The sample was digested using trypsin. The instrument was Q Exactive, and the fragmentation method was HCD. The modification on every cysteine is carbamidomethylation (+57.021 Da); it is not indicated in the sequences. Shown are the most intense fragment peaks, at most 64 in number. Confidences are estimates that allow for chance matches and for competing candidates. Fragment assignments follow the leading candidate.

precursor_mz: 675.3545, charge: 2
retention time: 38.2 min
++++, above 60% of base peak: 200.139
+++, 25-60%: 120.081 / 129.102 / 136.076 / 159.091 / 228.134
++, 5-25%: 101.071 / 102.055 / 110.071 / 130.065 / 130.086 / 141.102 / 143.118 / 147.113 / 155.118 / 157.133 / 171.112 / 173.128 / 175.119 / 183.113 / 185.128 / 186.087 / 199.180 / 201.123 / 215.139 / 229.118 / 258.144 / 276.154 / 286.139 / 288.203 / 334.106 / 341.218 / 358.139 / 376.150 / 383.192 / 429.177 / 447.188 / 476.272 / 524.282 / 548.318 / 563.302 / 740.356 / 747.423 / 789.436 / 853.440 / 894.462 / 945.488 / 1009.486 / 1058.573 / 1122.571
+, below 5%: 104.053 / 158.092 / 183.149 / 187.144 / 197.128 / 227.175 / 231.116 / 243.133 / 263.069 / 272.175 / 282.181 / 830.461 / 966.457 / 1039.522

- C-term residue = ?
  K, that is, lysine.

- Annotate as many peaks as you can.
  y1: 147.113
y2: 276.154
y4: 476.272
y5: 563.302
y7: 747.423
y8: 894.462
y9: 1009.486
y10: 1122.571
b2: 228.134
b3: 341.218
y1-H2O: 129.102
y1-NH3: 130.086
y2-H2O: 258.144
y8-CH4SO: 830.461
y9-CH4SO: 945.488
y10-CH4SO: 1058.573
a2: 200.139
int DM[+15.9949]A: 334.106
int IDM[+15.9949]A: 447.188
imm(E): 102.055
imm(M): 104.053

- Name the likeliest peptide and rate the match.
  1. NLIDM[+15.9949]AISSIEK (prob. 99%)

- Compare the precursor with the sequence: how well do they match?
  From the calculated m/z, 675.3527, an error of +2.7 ppm follows.

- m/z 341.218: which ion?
  m/z 341.218 is identified as b3, representing the first 3 residues (NLI), charge 1+.

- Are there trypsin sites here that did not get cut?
  Zero missed sites.